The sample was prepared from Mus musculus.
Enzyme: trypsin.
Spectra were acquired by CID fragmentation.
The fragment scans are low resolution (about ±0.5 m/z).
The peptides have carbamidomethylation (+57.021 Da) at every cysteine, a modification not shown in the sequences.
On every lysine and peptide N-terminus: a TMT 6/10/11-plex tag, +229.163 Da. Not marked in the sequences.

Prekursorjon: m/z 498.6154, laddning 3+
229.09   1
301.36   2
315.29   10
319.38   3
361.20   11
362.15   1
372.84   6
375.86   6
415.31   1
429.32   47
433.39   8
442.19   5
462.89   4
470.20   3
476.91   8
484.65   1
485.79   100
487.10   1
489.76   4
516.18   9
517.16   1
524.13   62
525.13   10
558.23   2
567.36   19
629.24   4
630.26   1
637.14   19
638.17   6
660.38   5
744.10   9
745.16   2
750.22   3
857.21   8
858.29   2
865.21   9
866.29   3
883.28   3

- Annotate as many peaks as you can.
  361.20 = y2 +WR | 524.13 = y3 +Y | 637.14 = y4 +L | 750.22 = y5 +L | 375.86 = y5^2 | 865.21 = y6 +D | 433.39 = y6^2 | 489.76 = y7^2 +I | 516.18 = b3 +SQA | 629.24 = b4 +I | 315.29 = b4^2 | 744.10 = b5 +D | 372.84 = b5^2 | 857.21 = b6 +L | 429.32 = b6^2 | 485.79 = b7^2 +L | 567.36 = b8^2 +Y | 660.38 = b9^2 +W | 362.15 = y2+i | 517.16 = b3+i | 630.26 = b4+i | 638.17 = y4+i | 745.16 = b5+i | 858.29 = b6+i | 866.29 = y6+i

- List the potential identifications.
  {"SQAIDLLYWR": 0.99}

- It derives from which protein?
  Reticulon (Rtn1, A3QM89), residues 64 to 73.

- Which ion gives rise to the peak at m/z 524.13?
  m/z 524.13 corresponds to y3, i.e. the last 3 residues (YWR), charge 1+.

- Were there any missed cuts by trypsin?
  There are none.